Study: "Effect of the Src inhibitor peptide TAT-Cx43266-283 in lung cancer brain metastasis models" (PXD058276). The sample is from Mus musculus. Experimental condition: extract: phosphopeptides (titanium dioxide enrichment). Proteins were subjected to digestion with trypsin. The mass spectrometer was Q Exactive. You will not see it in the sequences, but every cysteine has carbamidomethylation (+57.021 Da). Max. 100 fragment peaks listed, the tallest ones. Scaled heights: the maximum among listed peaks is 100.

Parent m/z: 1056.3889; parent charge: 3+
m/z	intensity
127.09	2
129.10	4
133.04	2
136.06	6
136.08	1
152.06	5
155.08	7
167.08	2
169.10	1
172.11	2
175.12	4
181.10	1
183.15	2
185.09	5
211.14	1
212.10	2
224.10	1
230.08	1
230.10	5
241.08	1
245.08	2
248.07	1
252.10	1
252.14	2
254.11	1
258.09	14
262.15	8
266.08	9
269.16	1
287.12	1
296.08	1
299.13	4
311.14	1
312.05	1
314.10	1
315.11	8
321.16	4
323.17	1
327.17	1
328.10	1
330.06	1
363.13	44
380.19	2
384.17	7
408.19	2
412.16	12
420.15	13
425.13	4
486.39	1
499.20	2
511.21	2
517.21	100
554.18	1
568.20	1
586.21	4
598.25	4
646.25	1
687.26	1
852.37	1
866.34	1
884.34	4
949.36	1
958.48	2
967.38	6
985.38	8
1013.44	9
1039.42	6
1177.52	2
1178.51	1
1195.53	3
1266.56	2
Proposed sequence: SPNPSDGGGDTPLAQS(ph)DEEDGDDGGAEPGPCS [0.90]
Modifications: phosphorylation on S16
Calculated monoisotopic mass: 3166.1466 Da
Precursor mass error: -0.6 ppm
Bonds covered: 12 of 31
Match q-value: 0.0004
From protein: Dysbindin domain-containing protein 2 (Dbndd2, Q9CRD4)
Residues: 127-158
Protein's organism: Mus musculus
Observed mass: 3166.145 Da
Order taken from the database: S1-P2, P4-D6, G7-D10, P12-L13, Q15-A26, C31-S32
Annotation:
- 127.09: internal-PG-CO
- 133.04: imm C(cam)
- 155.08: internal-PG
- 167.08: b2-H2O
- 183.15: internal-PL-CO
- 185.09: b2
- 211.14: internal-PL
- 212.10: internal-PN
- 230.08: internal-DGG
- 230.10: internal-PC-CO
- 245.08: internal-DE
- 248.07: y2-H2O
- 252.14: internal-PGP
- 258.09: internal-PC
- 266.08: y2
- 299.13: b3
- 315.11: internal-GPC
- 363.13: y3
- 412.16: internal-PGPC
- 420.15: y4
- 499.20: y5-H2O
- 511.21: internal-PNPSD
- 517.21: y5
- 598.25: b6
- 646.25: y6
- 866.34: b10-H2O
- 884.34: b10
- 967.38: b11-H2O
- 985.38: b11
- 1177.52: b13-H2O
- 1178.51: b13-NH3
- 1195.53: b13
- 1266.56: b14